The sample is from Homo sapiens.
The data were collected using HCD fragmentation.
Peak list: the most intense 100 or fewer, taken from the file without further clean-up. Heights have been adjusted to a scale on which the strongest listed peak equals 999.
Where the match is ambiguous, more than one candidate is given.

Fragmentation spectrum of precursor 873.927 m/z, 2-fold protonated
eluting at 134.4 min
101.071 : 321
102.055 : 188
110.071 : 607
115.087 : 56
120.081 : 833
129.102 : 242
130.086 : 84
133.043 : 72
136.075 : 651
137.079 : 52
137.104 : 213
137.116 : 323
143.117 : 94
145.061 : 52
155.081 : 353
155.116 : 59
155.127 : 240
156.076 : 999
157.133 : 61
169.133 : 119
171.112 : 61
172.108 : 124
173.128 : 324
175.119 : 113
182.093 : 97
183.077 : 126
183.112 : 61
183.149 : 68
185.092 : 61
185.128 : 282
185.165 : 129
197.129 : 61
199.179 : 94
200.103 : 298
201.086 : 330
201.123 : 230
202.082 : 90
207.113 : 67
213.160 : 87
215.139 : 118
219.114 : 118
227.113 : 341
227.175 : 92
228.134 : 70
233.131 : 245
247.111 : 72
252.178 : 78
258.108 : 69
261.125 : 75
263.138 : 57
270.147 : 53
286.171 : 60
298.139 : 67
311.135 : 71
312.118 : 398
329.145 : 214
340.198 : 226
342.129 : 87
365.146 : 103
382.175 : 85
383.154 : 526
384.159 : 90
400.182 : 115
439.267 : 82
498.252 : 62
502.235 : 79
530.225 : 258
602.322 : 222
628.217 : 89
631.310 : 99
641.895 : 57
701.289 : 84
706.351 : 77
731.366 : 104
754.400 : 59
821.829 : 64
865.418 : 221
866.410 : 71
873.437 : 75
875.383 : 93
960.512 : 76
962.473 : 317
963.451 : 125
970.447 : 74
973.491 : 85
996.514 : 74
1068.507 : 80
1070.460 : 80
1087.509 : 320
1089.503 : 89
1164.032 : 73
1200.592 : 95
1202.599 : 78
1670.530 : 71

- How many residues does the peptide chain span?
  The peptide has 15 residues.

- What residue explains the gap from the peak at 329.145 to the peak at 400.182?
  Delta = 71.037; match: alanine (A) (residue mass 71.037).

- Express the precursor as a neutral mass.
  1745.839 Da, found by subtracting 1.00728 from the m/z and multiplying the difference by 2.

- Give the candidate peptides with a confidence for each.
  QAEAFLNNQEYVLAH (prob. 99%)

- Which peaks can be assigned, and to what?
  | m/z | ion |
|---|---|
| 101.071 | a1 |
| 102.055 | immonium E |
| 110.071 | immonium H |
| 120.081 | immonium F |
| 136.075 | immonium Y |
| 137.079 | immonium Y M+1 |
| 156.076 | y1 |
| 157.133 | int LA-CO |
| 172.108 | a2 |
| 182.093 | b2-H2O |
| 183.077 | b2-NH3 |
| 185.128 | int LA |
| 185.165 | int VL-CO |
| 200.103 | b2 |
| 201.086 | int AE |
| 213.160 | int VL |
| 219.114 | int AF |
| 227.113 | y2 |
| 228.134 | int LN |
| 258.108 | int QE |
| 263.138 | int YV |
| 311.135 | b3-H2O |
| 312.118 | b3-NH3 |
| 329.145 | b3 |
| 340.198 | y3 |
| 382.175 | b4-H2O |
| 383.154 | b4-NH3 |
| 384.159 | b4-NH3 M+1 |
| 400.182 | b4 |
| 439.267 | y4 |
| 530.225 | b5-NH3 |
| 602.322 | y5 |
| 731.366 | y6 |
| 865.418 | precursor-NH3^2+ |
| 1087.509 | y9 |
| 1200.592 | y10 |

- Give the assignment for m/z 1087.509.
  The signal at m/z 1087.509 is annotated y9: the last 9 residues (NNQEYVLAH), charge 1+.

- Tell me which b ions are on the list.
  b2, b3 and b4.

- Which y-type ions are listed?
  y1, y2, y3, y4, y5, y6, y9 and y10.